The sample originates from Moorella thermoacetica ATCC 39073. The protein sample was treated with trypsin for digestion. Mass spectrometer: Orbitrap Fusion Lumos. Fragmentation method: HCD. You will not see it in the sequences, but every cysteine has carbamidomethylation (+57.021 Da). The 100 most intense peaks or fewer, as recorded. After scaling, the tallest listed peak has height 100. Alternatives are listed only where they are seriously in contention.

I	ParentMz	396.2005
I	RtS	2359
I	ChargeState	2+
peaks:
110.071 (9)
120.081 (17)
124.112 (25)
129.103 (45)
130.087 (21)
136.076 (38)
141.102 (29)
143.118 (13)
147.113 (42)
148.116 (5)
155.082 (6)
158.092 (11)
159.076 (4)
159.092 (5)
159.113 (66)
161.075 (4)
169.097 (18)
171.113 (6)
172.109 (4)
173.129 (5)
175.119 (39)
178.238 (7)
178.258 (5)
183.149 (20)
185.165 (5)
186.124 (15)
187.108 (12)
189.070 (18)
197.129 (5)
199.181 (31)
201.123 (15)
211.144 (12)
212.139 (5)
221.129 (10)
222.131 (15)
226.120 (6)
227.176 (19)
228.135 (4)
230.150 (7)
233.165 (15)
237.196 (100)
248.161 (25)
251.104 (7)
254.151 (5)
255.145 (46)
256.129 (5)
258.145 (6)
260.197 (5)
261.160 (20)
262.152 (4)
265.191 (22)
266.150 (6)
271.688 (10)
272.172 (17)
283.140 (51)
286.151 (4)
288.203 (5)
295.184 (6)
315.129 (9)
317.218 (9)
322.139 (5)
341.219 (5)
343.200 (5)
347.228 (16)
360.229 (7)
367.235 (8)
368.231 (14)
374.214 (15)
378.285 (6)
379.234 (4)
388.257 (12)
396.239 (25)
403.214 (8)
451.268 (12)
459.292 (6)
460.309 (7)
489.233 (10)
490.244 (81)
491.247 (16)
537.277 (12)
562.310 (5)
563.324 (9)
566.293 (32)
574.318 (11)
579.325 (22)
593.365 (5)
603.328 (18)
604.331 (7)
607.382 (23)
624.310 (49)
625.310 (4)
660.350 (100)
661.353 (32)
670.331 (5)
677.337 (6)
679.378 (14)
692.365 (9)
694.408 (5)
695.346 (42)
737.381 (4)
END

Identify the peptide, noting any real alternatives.
MGISMPR (99%)

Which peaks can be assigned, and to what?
{"175.12": "y1", "272.17": "y2", "403.21": "y3", "490.24": "y4", "603.33": "y5", "660.35": "y6", "189.07": "b2", "158.09": "y1-17", "255.15": "y2-17", "161.08": "a2", "258.15": "GIS internal", "491.25": "y4 13C", "604.33": "y5 13C", "661.35": "y6 13C"}

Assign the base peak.
The ion y6 gives the peak at m/z 660.350; it corresponds to the last 6 residues (GISMPR), charge 1+.

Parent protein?
4-hydroxythreonine-4-phosphate dehydrogenase (Moth_0727, Q2RKJ4), residues 198 to 204; it is shared, with other genes numbering 2.